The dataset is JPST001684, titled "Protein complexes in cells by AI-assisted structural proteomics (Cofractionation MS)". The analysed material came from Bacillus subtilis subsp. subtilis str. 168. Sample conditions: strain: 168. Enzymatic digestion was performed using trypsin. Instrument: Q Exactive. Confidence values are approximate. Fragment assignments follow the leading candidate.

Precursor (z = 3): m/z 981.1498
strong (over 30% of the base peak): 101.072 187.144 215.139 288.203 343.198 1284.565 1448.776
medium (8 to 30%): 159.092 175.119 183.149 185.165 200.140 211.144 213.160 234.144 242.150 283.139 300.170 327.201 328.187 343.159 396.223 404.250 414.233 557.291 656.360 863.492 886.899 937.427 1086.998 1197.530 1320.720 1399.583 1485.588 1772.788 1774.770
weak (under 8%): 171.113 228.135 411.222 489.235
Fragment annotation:
- 175.12: y1
- 288.20: y2
- 1197.53: y10
- 1284.57: y11
- 1399.58: y12
- 1772.79: y15
- 886.90: y15²⁺
- 937.43: y16²⁺
- 1087.00: y18²⁺
- 215.14: b2
- 343.20: b3
- 557.29: b5
- 656.36: b6
- 187.14: a2
- 183.15: internal-PI-CO
- 185.17: internal-VL-CO
- 200.14: internal-QV-CO
- 211.14: internal-PI
- 213.16: internal-VL
- 228.14: internal-QV
- 242.15: internal-LQ
- 300.17: internal-LW
- 328.19: internal-DVL
- 343.16: internal-QVD
- 489.24: internal-PIYD
- 101.07: immonium Q
- 159.09: immonium W
Proposed peptide: TLQVDVLWLTPIYDSPQHDN(-nh3)GYDIR
Confidence: 0.50
Other contenders: TLQVDVLWLTPIYDSPQ(-nh3)HDNGYDIR (confidence 0.15); none of these (confidence 0.35)
Measured neutral mass: 2940.428 Da